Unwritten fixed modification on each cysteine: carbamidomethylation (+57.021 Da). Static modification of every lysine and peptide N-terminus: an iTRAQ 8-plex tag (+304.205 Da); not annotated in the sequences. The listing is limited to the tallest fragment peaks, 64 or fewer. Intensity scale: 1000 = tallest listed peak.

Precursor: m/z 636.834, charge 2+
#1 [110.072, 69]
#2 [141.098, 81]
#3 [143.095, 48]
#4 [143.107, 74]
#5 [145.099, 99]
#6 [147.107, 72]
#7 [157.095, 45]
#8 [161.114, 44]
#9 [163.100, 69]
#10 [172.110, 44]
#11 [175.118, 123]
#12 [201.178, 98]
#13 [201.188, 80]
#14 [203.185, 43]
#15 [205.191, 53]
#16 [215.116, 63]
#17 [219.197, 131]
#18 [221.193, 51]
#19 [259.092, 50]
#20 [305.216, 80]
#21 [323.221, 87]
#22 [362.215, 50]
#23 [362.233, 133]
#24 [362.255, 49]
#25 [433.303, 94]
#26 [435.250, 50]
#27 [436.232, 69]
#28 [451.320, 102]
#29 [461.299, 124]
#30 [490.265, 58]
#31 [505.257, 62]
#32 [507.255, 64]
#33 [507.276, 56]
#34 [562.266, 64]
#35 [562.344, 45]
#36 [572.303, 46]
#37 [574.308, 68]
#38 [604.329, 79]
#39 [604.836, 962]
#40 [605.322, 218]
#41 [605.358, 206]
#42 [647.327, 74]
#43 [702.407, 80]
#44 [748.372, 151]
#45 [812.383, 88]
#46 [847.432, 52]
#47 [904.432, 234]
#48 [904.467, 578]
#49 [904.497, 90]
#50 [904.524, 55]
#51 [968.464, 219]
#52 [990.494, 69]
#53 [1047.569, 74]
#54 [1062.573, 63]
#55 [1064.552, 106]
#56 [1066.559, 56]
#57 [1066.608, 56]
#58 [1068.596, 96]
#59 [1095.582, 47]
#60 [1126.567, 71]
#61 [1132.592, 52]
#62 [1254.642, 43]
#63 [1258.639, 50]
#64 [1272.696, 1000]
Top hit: GVTGM[+15.9949]AGFGR
Confidence: 0.90
Molecular formula: C47[13C]7H89N16[15N]O16S
Share of listed intensity explained: 27%
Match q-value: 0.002
Explained peaks:
y(1)+: 175.118
y(4)+: 436.232
y(5)+: 507.276
y(8)+: 812.383
b(1)+: 362.233
b(2)+: 461.299
b(3)+: 562.344
y(2)-NH3+: 215.116
y(7)-CH4SO+: 647.327
y(8)-CH4SO+: 748.372
b(5)-CH4SO+: 702.407
a(2)+: 433.303
precursor-CH4SO++: 604.836

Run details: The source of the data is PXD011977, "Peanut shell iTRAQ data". Sample origin: Arachis hypogaea. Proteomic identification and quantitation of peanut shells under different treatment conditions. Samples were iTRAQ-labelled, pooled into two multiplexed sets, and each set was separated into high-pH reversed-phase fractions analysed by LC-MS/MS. Sample conditions: run type: fraction series; material: shell; extract: high-pH reversed-phase peptide fraction; itraq channels: mixed treatment conditions. The protease here was trypsin. Note that the instrument was TripleTOF 5600.